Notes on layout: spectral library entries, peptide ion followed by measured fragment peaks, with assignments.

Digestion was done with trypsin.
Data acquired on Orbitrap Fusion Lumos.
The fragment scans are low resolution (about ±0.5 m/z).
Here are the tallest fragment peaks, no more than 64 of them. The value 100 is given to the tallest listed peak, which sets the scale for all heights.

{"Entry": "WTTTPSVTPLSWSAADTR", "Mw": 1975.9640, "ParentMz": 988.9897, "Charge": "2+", "MZ": [159.09, 185.10, 276.18, 284.25, 288.14, 353.20, 367.29, 371.20, 385.26, 454.24, 468.17, 472.24, 533.31, 550.71, 553.03, 571.43, 620.34, 631.36, 644.33, 735.53, 744.56, 790.49, 794.60, 806.46, 820.52, 828.54, 845.45, 866.46, 893.49, 929.49, 933.51, 936.45, 949.53, 957.61, 962.64, 971.74, 980.72, 1002.54, 1006.57, 1015.42, 1068.67, 1071.56, 1086.66, 1103.60, 1115.54, 1128.66, 1149.05, 1160.60, 1174.75, 1186.74, 1204.68, 1212.65, 1221.84, 1227.74, 1303.76, 1371.87, 1390.78, 1443.83, 1469.83, 1487.81, 1499.89, 1573.84, 1588.85, 1689.89], "i": [4, 4, 12, 2, 5, 3, 3, 6, 4, 3, 2, 6, 3, 3, 3, 3, 5, 3, 3, 4, 6, 4, 3, 5, 2, 5, 5, 3, 7, 3, 3, 2, 3, 6, 3, 3, 2, 7, 3, 3, 3, 4, 7, 54, 4, 3, 3, 7, 3, 4, 40, 6, 3, 4, 9, 3, 13, 4, 7, 100, 3, 3, 8, 11], "ion": ["", "", "y2", "", "b2", "", "", "b3-H2O", "", "", "", "b4-H2O", "y5", "", "", "", "y6", "", "", "", "y14(2+)", "", "", "y7", "", "", "y16(2+)", "", "y8", "", "", "", "", "", "", "", "", "", "y9", "", "", "", "y10-NH3", "y10", "", "", "", "", "", "y11-H2O", "y11", "", "", "", "y12", "", "y13", "", "y14-H2O", "y14", "", "", "y15", "y16"]}
ID confidence: 99%

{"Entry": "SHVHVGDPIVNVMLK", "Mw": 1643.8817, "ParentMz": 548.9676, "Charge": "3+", "MZ": [183.38, 225.35, 237.40, 274.43, 309.48, 313.39, 323.40, 324.35, 329.47, 367.00, 391.45, 401.28, 407.39, 409.38, 415.34, 416.00, 421.88, 433.50, 442.41, 444.36, 457.29, 458.01, 461.40, 472.00, 490.50, 508.39, 509.65, 521.36, 523.44, 531.41, 539.62, 540.57, 555.46, 560.40, 565.43, 578.58, 604.47, 617.43, 628.15, 630.13, 636.19, 654.41, 661.56, 670.46, 678.66, 687.67, 703.49, 711.23, 714.49, 732.41, 756.41, 761.21, 769.43, 789.69, 799.44, 813.48, 816.56, 827.45, 829.42, 842.54, 913.55, 914.48, 942.55, 1085.63], "i": [8, 8, 7, 8, 6, 6, 8, 6, 11, 76, 14, 6, 9, 12, 37, 10, 12, 7, 7, 6, 12, 51, 27, 13, 14, 16, 7, 10, 7, 8, 7, 9, 7, 12, 22, 19, 35, 9, 10, 30, 7, 6, 6, 12, 10, 56, 100, 7, 26, 78, 6, 11, 6, 13, 10, 7, 23, 12, 28, 7, 66, 25, 22, 12], "ion": ["", "", "", "", "", "", "", "", "", "b7(2+)", "y3", "", "", "", "b8(2+)", "", "", "", "", "", "y8(2+)", "", "b4", "b9(2+)", "y4", "", "", "b10(2+)", "", "", "", "", "", "b5", "", "b11(2+)", "y5", "b6", "b12(2+)", "", "", "", "y12(2+)", "", "", "", "y6", "y13(2+)", "", "b7", "", "", "", "", "", "", "y7", "", "b8", "", "y8", "y8 M+1", "b9", "y10"]}
ID confidence: 99%

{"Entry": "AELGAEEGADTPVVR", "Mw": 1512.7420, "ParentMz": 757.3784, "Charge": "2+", "MZ": [173.20, 175.20, 201.15, 242.22, 258.16, 303.26, 314.18, 328.24, 329.17, 343.24, 353.26, 371.21, 387.21, 397.30, 414.25, 442.31, 455.30, 470.42, 482.31, 500.33, 527.52, 553.42, 571.39, 628.47, 648.62, 656.51, 657.39, 668.44, 673.41, 682.39, 686.48, 700.34, 707.45, 713.42, 717.27, 725.56, 730.59, 736.01, 739.54, 744.57, 748.29, 749.18, 780.51, 796.41, 814.52, 869.47, 887.57, 893.57, 925.53, 928.73, 943.55, 978.66, 1013.59, 1021.82, 1026.47, 1036.57, 1054.55, 1072.58, 1143.60, 1182.62, 1200.61, 1214.57, 1311.67, 1313.75], "i": [7, 6, 20, 5, 6, 4, 6, 4, 7, 5, 6, 13, 5, 5, 8, 7, 5, 25, 5, 7, 6, 5, 50, 5, 5, 36, 6, 4, 4, 5, 28, 6, 4, 5, 6, 6, 5, 19, 10, 5, 9, 23, 6, 4, 100, 4, 6, 11, 16, 9, 85, 6, 20, 7, 4, 5, 16, 83, 34, 8, 92, 9, 4, 21], "ion": ["a2", "y1", "b2", "", "", "", "b3", "", "", "a4", "b4-H2O", "b4", "", "", "a5", "b5", "", "y4", "", "", "", "", "y5", "", "", "", "", "y6-H2O", "", "b7-H2O", "y6", "b7", "", "", "", "", "", "", "", "", "prec-H2O(2+)", "", "", "y8-H2O", "y8", "", "", "", "y9-H2O or b10-H2O", "", "y9", "", "", "", "b11-H2O", "", "y10-H2O", "y10", "y11", "y12-H2O", "y12", "", "a14", "y13"]}
ID confidence: 99%